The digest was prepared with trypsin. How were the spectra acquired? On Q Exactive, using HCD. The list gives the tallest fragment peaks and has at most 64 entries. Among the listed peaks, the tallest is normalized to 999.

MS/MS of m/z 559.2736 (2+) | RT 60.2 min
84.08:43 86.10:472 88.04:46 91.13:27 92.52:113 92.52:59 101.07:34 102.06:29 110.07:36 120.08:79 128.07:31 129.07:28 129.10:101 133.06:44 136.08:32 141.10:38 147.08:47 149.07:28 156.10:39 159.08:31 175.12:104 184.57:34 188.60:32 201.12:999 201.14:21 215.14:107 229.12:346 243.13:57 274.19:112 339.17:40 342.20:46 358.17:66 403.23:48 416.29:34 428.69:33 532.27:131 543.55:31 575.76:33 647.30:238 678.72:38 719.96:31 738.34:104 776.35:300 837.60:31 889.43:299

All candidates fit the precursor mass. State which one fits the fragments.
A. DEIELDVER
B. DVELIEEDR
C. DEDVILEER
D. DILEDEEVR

D; DILEDEEVR.

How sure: very strong, 99%
Assignments:
imm. L/I	86.10
a1	88.04
imm. E	102.06
y1	175.12
a2	201.12
internal-LE-CO	215.14
b2	229.12
internal-LE	243.13
y2	274.19
b3	342.20
y3	403.23
y4	532.27
y5	647.30
y6	776.35
y7	889.43